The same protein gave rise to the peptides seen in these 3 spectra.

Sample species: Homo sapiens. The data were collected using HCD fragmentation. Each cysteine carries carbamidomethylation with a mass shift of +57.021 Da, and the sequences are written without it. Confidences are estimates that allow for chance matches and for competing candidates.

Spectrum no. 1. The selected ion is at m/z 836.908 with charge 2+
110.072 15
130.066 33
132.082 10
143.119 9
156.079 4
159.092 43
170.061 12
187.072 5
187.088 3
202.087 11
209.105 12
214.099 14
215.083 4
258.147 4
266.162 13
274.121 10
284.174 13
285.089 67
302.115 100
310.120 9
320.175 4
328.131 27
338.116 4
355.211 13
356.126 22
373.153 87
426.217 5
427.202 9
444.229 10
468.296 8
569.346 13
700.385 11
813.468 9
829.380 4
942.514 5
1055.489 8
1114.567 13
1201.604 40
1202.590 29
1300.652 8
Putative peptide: WDAVSGDELMTLAHK (99%)
Labelled peaks:
110.072	immonium H
159.092	immonium W
187.072	DA internal
209.105	AH internal
258.147	AVS internal
266.162	y2-H2O
274.121	a2
284.174	y2
302.115	b2
355.211	y3
373.153	b3
468.296	y4
569.346	y5
700.385	y6
813.468	y7
942.514	y8
1114.567	y10
1201.604	y11
1300.652	y12

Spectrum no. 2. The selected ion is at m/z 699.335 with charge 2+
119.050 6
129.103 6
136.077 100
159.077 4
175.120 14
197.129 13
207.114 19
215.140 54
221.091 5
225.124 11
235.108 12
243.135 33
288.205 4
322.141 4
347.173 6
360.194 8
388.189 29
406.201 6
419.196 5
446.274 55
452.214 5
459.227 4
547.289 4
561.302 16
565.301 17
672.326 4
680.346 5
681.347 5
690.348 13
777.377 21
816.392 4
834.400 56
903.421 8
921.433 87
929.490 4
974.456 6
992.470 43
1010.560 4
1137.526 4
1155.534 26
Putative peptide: ELYASGSEDGTLR (99%)
Labelled peaks:
136.077	immonium Y
159.077	AS internal
175.120	y1
207.114	YA-CO internal
215.140	a2
225.124	b2-H2O
235.108	YA internal
243.135	b2
288.205	y2
322.141	YAS internal
388.189	b3-H2O
406.201	b3
446.274	y4
452.214	y9-H2O²⁺
459.227	b4-H2O
561.302	y5
690.348	y6
777.377	y7
816.392	y8-H2O
834.400	y8
903.421	y9-H2O
921.433	y9
974.456	y10-H2O
992.470	y10
1137.526	y11-H2O
1155.534	y11

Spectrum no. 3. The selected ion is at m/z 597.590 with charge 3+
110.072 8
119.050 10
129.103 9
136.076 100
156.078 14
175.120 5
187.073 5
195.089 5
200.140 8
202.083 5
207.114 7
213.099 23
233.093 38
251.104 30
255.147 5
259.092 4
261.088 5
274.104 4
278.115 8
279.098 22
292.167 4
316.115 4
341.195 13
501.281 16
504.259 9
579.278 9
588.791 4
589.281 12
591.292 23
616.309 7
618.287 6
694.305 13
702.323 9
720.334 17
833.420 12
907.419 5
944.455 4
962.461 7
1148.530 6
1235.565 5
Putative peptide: YDYNSGEELESYKGH (99%)
Labelled peaks:
110.072	immonium H
136.076	immonium Y
156.078	y1
187.073	GE internal
195.089	y2-H2O
202.083	NS internal
213.099	y2
251.104	a2
259.092	EE internal
261.088	b2-H2O
274.104	SGE internal
278.115	YN internal
279.098	b2
292.167	YK internal
316.115	GEE internal
341.195	y3
504.259	y4
591.292	y5
618.287	y11²⁺
702.323	y6-H2O
720.334	y6
833.420	y7
944.455	y8-H2O
962.461	y8
1148.530	y10
1235.565	y11

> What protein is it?
Serine-threonine kinase receptor-associated protein (STRAP, Q9Y3F4).

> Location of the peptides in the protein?
WDAVSGDELMTLAHK (86-100), YDYNSGEELESYKGH (250-264), ELYASGSEDGTLR (278-290).

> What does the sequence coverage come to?
The peptides include 43 of the 350 residues of the protein (12%).